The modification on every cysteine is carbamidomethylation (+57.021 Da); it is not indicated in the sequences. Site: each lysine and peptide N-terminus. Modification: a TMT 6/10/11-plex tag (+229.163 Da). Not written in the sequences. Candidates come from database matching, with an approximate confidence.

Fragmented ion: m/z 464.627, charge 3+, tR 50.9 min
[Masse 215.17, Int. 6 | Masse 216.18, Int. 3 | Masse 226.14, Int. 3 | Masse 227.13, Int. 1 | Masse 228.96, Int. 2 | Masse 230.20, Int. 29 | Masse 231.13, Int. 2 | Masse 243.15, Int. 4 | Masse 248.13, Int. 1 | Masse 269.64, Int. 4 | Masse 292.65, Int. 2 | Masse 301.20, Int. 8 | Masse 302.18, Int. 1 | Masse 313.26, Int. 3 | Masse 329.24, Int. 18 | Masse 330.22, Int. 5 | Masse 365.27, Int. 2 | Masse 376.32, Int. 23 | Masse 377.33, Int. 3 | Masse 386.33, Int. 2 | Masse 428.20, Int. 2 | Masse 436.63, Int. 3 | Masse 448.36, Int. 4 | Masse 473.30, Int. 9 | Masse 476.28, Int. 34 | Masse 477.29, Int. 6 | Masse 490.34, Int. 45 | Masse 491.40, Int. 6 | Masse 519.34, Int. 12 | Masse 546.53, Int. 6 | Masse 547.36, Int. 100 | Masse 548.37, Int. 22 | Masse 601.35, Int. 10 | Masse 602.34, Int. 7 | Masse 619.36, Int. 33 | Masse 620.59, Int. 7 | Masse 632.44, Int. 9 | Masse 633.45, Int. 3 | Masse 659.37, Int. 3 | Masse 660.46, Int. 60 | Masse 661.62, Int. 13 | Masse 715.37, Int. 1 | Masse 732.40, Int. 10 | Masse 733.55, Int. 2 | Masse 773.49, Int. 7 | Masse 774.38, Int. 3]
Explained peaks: y1+ (376.32) | y2+ (490.34) | y3+ (619.36) | y4+ (732.40) | b1+ (329.24) | b2+ (476.28) | b3+ (547.36) | b4+ (660.46) | b5+ (773.49) | y2-NH3+ (473.30) | y3-H2O+ (601.35) | a1+ (301.20) | a2+ (448.36) | a3+ (519.34) | a4+ (632.44) | y1+ isotope (377.33) | b2+ isotope (477.29) | y2+ isotope (491.40) | b3+ isotope (548.37) | b4+ isotope (661.62) | y4+ isotope (733.55) | b5+ isotope (774.38)
Proposed sequence: VFAILENK
Chance of being right: 0.99
Other candidates: none
Chemical formula: C60[13C]8H112N12[15N]2O16
Calculated monoisotopic mass: 1390.8590 Da
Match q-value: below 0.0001
Taxon: Mus musculus
Neutral mass: 1390.859 Da
Order not fixed by the main ion series: none

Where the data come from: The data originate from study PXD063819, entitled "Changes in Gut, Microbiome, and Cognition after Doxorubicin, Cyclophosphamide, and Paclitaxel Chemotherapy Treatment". Species of origin: Mus musculus. Digestion protease: trypsin. Instrument for these spectra: Orbitrap Eclipse. The fragment scans are low resolution (about ±0.5 m/z).